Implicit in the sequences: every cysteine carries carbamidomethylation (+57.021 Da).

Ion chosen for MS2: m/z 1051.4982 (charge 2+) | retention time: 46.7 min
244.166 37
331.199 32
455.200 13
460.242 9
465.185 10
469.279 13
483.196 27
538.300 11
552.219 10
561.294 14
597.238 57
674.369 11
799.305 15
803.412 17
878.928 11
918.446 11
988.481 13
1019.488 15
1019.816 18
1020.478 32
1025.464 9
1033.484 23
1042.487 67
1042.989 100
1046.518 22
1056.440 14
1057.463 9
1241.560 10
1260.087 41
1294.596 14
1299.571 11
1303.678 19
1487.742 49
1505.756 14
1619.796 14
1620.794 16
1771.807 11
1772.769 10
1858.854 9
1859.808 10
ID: GGSGSHNW(ox)GTVKDELTESPK [0.90]
Calculated monoisotopic mass: 2100.9712 Da; Matched intensity: 72%; Cleavages seen: 12 of 19; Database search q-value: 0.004; Source protein: SERPINE1 mRNA-binding protein 1 (SERBP1, Q8NC51); Residues: 217-236
Interpreted peaks:
244.166 37 y2
331.199 32 y3
455.200 13 a6
460.242 9 y4
465.185 10 b6-H2O
469.279 13 ?
483.196 27 b6
538.300 11 ?
552.219 10 ?
561.294 14 y5
597.238 57 b7
674.369 11 y6
799.305 15 b8
803.412 17 y7
878.928 11 y15 2+
918.446 11 y8
988.481 13 ?
1019.488 15 ?
1019.816 18 ?
1020.478 32 ?
1025.464 9 ?
1033.484 23 ?
1042.487 67 precursor-H2O 2+
1042.989 100 precursor-NH3 2+
1046.518 22 y9
1056.440 14 b11
1057.463 9 ?
1241.560 10 ?
1260.087 41 ?
1294.596 14 ?
1299.571 11 b13
1303.678 19 y12
1487.742 49 y13-H2O
1505.756 14 y13
1619.796 14 y14
1620.794 16 y14 isotope
1771.807 11 b17
1772.769 10 ?
1858.854 9 b18
1859.808 10 ?

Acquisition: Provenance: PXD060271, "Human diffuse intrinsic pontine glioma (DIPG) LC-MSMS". The sample is from Homo sapiens. Experimental condition: material: cells; extract: anti-Flag immunoprecipitation. Peptides were produced with trypsin as the protease. Spectra were recorded on Q Exactive HF using HCD fragmentation.